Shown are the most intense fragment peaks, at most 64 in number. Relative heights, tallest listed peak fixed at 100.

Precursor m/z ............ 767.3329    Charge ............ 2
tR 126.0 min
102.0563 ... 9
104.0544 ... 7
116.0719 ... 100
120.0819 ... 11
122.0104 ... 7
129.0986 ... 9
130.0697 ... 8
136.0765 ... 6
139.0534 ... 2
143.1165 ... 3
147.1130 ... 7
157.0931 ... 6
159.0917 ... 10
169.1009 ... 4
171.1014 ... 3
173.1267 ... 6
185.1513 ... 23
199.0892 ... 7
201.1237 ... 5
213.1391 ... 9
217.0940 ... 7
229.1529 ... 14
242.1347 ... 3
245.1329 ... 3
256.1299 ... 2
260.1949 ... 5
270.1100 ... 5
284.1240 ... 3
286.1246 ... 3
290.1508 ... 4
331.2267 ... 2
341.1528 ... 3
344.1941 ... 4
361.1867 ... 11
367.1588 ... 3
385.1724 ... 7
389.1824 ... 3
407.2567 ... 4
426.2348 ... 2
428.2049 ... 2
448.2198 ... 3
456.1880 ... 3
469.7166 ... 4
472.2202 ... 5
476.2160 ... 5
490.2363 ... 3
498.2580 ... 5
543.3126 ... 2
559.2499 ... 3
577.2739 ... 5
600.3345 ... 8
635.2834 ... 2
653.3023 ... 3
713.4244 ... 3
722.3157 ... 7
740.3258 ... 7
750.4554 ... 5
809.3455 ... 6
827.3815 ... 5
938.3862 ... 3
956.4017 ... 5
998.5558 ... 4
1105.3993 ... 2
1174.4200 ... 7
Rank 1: SPSGFTYSEC[Methylthio]SLLP
Probability: 90%
Modifications: methylthio (MMTS) blocking on C10; Molecular formula: C67H100N14O23S2; Precursor error: -1.0 ppm; Bonds covered: 6 of 13; Neutral mass: 1532.651 Da
Labelled peaks:
immonium E: 102.0563
y1: 116.0719
immonium F: 120.0819
immonium Y: 136.0765
int. SL: 201.1237
y2: 229.1529
int. PSGF: 389.1824
a5: 448.2198
b5: 476.2160
b6-H2O: 559.2499
b7-H2O: 722.3157
b7: 740.3258
b8-H2O: 809.3455
b9-H2O: 938.3862
b9: 956.4017
b10: 1105.3993
b11-H2O: 1174.4200

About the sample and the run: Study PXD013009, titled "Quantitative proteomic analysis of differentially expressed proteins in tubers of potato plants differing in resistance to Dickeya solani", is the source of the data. The biological source of the sample is Solanum tuberosum. The sample: material: tuber tissue. Protease used: trypsin. Recorded on Q Exactive.